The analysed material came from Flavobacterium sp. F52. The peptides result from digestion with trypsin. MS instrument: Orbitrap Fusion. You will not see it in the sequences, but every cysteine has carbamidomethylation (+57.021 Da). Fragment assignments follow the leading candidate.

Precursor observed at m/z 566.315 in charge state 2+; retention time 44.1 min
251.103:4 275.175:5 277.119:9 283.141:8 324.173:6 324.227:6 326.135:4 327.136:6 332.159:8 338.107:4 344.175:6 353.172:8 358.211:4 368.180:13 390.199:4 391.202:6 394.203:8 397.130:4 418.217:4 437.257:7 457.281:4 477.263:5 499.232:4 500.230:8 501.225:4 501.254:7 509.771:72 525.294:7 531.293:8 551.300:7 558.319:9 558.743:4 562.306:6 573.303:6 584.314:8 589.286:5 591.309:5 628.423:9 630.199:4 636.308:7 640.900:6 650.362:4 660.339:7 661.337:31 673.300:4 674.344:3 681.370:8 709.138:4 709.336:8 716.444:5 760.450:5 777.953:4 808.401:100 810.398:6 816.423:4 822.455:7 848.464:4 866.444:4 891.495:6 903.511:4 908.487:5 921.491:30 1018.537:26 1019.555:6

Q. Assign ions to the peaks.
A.
324.227,b3
358.211,int. PLF
499.232,int. FGFF
501.254,y8-NH3++
509.771,y8++
661.337,y5
808.401,y6
822.455,b7
921.491,y7
1018.537,y8

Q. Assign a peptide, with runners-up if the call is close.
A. IPLFGFFYK
P(correct): 0.90
Also possible: IPIFGFFYK 0.05
These differ only by I and L, which have the same mass.

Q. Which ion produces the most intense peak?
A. mz=808.401; ion=y6; description=the last 6 residues (FGFFYK), charge 1+

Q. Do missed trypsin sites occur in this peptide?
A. None.

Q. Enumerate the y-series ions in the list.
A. y5, y6, y7 and y8.